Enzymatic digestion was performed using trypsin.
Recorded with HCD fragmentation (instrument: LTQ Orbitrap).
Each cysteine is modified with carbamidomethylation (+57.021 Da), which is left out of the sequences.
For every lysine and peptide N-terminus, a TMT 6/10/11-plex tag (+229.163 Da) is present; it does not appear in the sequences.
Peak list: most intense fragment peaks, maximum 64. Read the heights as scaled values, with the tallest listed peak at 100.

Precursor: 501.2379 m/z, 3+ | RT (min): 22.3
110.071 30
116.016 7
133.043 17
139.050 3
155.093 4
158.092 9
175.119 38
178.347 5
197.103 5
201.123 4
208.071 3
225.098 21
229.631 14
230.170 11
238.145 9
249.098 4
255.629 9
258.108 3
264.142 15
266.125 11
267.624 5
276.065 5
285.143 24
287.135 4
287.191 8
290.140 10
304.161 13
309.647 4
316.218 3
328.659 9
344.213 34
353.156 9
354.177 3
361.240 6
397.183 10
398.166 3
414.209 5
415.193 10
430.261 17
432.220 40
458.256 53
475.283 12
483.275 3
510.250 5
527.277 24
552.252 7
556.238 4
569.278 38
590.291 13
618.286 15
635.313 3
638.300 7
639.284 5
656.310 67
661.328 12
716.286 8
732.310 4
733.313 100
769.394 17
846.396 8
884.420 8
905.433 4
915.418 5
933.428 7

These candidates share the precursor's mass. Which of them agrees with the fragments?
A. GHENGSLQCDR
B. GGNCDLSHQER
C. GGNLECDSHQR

B: GGNCDLSHQER.

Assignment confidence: 0.99
Peak labels: 733.313: b5 | 656.310: y5 | 458.256: b3 | 432.220: y3 | 569.278: y4 | 175.119: y1 | 344.213: b2 | 110.071: imm(H) | 285.143: y4 2+ | 225.098: internal SH | 769.394: y6 | 430.261: a3 | 133.043: imm(C(cam)) | 618.286: b4 | 304.161: y2 | 590.291: a4 | 230.170: intact tag | 266.125: internal HQ | 415.193: y3-NH3 | 328.659: y5 2+ | 158.092: y1-NH3 | 353.156: internal SHQ | 716.286: b5-NH3 | 287.191: b1 | 884.420: y7 | 846.396: b6 | 638.300: y5-H2O | 933.428: b7 | 552.252: y4-NH3 | 639.284: y5-NH3 | 414.209: y3-H2O | 915.418: b7-H2O | 197.103: internal SH-CO | 276.065: internal CD | 201.123: internal LS | 905.433: a7 | 287.135: y2-NH3 | 316.218: a2 | 258.108: internal QE